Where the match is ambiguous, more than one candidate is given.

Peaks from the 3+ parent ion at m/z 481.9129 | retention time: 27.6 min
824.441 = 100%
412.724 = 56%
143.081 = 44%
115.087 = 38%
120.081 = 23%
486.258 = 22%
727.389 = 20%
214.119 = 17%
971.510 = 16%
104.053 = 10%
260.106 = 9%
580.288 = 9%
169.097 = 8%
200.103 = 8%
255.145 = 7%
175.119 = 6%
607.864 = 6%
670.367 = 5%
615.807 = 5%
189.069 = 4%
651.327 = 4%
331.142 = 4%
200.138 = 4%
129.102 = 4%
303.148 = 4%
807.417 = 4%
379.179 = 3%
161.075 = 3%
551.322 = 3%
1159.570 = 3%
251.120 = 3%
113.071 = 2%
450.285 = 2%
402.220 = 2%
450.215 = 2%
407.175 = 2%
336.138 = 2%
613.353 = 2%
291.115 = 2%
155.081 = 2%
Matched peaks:
175.119 y1 +R
450.285 y3 +FK
670.367 y5 +GY
727.389 y6 +G
824.441 y7 +P
412.724 y7++
971.510 y8 +F
486.258 y8++
1159.570 y10 +GM
580.288 y10++
615.807 y11++ +A
651.327 y12++ +A
143.081 b2 +AA
214.119 b3 +A
807.417 y7-NH3
115.087 a2
155.081 internal PG
161.075 internal GM-CO
189.069 internal GM
200.103 internal AAG
260.106 internal AGM
331.142 internal AAGM
336.138 internal GMF
407.175 internal AGMF
104.053 imm. M
120.081 imm. F
Potential peptides:
#1 AAAAGMFPGGYFKR - 99%
Calculated monoisotopic mass: 1442.7129 Da
Matched intensity: 89%
Cleavages seen: 9 of 13
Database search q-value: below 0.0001
From protein: Polyribonucleotide nucleotidyltransferase (pnp, B2UNA9)
Residues: 66-79
Organism: Akkermansia muciniphila
Measured neutral mass: 1442.717 Da
Order not fixed by the main ion series: G5-M6, G10-Y11, F12-K13

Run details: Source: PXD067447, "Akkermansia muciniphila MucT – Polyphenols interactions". The sample was sourced from Akkermansia muciniphila ATCC BAA-835. Sample details: strain: MucT (ATCC BAA-835); material: cells; medium: basal medium; treatment: vehicle control; time: 21 h. The protease used was trypsin. Fragmentation: HCD; instrument: Orbitrap Exploris 480.